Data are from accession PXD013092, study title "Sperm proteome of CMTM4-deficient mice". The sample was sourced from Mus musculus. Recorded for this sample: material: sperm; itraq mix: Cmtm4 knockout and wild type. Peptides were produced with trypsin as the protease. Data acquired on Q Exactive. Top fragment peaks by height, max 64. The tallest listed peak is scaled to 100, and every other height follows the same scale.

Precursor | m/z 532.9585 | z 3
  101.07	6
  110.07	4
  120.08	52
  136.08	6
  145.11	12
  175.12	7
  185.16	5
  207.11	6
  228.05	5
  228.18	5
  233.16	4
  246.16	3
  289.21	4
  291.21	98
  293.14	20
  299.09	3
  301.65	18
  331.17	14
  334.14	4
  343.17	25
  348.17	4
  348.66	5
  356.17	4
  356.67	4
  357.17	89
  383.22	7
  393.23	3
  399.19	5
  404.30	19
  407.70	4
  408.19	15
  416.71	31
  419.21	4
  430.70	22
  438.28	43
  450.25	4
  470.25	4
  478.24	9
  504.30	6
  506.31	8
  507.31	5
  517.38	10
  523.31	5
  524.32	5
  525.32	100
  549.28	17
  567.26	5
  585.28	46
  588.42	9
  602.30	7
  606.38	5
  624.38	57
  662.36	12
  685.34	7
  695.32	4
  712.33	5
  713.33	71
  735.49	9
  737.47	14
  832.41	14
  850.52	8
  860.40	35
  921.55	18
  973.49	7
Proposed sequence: (+144.10)-THSDQFLVSFK(+144.10) (very high, 99%)
Formula: C68[13C]6H113N17[15N]2O20; Intensity explained: 70%; Bonds covered: 10 of 10; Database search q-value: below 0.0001; Protein: ATP synthase F(1) complex subunit gamma, mitochondrial (Atp5f1c, Q91VR2); Position in protein: 144-154; Precursor neutral mass: 1595.854 Da; Residues the ladder does not order: none
Fragment ions: y3+ (525.32), y1+ (291.21), b5++ (357.17), b5+ (713.33), y4+ (624.38), Imm-F (120.08), b4+ (585.28), y2+ (438.28), b6+ (860.40), b6++ (430.70), b4++ (293.14), a6+ (832.41), y5+ (737.47), tag ion (145.11), b7-H2O++ (478.24), b2+ (383.22), a5+ (685.34), b7+ (973.49), Imm-Q (101.07), y3-H2O+ (507.31), b5-NH3++ (348.66), y4-H2O+ (606.38), b4-H2O+ (567.26), Imm-H (110.07), b3+ (470.25), b5-H2O+ (695.32), b5-H2O++ (348.17), b1+ (246.16)